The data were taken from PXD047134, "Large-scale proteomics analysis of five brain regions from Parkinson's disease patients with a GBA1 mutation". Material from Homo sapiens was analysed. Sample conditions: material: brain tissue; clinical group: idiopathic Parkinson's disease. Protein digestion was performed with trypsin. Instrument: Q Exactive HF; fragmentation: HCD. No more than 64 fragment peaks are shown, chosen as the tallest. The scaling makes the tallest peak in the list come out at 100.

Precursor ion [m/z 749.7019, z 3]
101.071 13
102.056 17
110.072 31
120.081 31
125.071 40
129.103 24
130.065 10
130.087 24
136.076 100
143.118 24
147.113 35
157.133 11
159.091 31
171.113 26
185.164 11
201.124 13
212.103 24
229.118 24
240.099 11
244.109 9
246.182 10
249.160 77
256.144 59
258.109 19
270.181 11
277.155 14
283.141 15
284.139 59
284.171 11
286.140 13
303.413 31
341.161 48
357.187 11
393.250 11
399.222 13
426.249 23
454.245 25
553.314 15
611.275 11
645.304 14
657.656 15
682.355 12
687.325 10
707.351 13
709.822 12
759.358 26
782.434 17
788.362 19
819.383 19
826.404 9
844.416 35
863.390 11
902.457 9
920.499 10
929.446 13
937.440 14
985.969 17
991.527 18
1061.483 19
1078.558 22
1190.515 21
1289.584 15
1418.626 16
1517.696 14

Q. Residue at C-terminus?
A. Lysine, written K.

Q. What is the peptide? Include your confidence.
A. LYPWGIVEVENQAHCDFVK - firm, 99%

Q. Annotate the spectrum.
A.
- 147.113: y1
- 246.182: y2
- 393.250: y3
- 611.275: y5
- 819.383: y7
- 1061.483: y9
- 1190.515: y10
- 1289.584: y11
- 645.304: y11^2+
- 1418.626: y12
- 709.822: y12^2+
- 1517.696: y13
- 759.358: y13^2+
- 844.416: y15^2+
- 937.440: y16^2+
- 985.969: y17^2+
- 657.656: y17^3+
- 277.155: b2
- 129.103: y1-18
- 130.087: y1-17
- 929.446: y8-18
- 249.160: a2
- 143.118: int. GI-28
- 171.113: int. GI
- 201.124: int. VE-28
- 229.118: int. VE
- 244.109: int. WG
- 256.144: int. PW-28
- 270.181: int. GIV
- 284.139: int. PW
- 341.161: int. PWG
- 399.222: int. GIVE
- 454.245: int. PWGI
- 553.314: int. PWGIV
- 682.355: int. PWGIVE
- 101.071: Q immonium
- 102.056: E immonium
- 110.072: H immonium
- 120.081: F immonium
- 136.076: Y immonium
- 159.091: W immonium